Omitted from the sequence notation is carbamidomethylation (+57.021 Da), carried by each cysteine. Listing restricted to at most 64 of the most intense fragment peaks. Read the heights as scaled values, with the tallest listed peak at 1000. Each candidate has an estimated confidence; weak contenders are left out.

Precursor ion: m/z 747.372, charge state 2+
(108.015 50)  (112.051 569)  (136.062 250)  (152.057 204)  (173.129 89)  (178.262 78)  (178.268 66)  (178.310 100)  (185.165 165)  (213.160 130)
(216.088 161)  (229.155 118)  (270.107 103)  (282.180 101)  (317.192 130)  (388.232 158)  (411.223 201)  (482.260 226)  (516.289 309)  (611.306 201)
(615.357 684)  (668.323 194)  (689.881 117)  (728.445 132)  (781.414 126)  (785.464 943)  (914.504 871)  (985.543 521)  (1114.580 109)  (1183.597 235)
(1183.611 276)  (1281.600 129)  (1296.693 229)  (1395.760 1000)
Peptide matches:
- VLS(+79.97)EAEGIVQAAAR [confident, 99%]
Modified residues: phosphorylation on S3 | Molecular formula: C60H105N18O24P | Calculated monoisotopic mass: 1492.7287 Da | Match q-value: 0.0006 | Protein match: Arf-GAP domain-containing protein (A0A913WTF6) | Position in protein: 609-622
Fragment annotation:
(108.015 50)(none)  (112.051 569)(none)  (136.062 250)(none)  (152.057 204)(none)  (173.129 89)(none)  (178.262 78)(none)  (178.268 66)(none)  (178.310 100)(none)  (185.165 165)(a2)  (213.160 130)(b2)
(216.088 161)(none)  (229.155 118)(none)  (270.107 103)(none)  (282.180 101)(b3-H3PO4)  (317.192 130)(y3)  (388.232 158)(y4)  (411.223 201)(b4-H3PO4)  (482.260 226)(b5-H3PO4)  (516.289 309)(y5)  (611.306 201)(b6-H3PO4)
(615.357 684)(y6)  (668.323 194)(b7-H3PO4)  (689.881 117)(none)  (728.445 132)(y7)  (781.414 126)(b8-H3PO4)  (785.464 943)(y8)  (914.504 871)(y9)  (985.543 521)(y10)  (1114.580 109)(y11)  (1183.597 235)(none)
(1183.611 276)(y12-H3PO4)  (1281.600 129)(y12)  (1296.693 229)(y13-H3PO4)  (1395.760 1000)(none)

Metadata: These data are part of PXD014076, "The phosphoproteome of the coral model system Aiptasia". The sample derives from Exaiptasia diaphana. Experimental condition: material: whole anemones; extract: TiO2 phosphopeptide enrichment after high pH fractionation. The protein sample was treated with trypsin for digestion. Note that fragments of known charge are reported as if singly charged.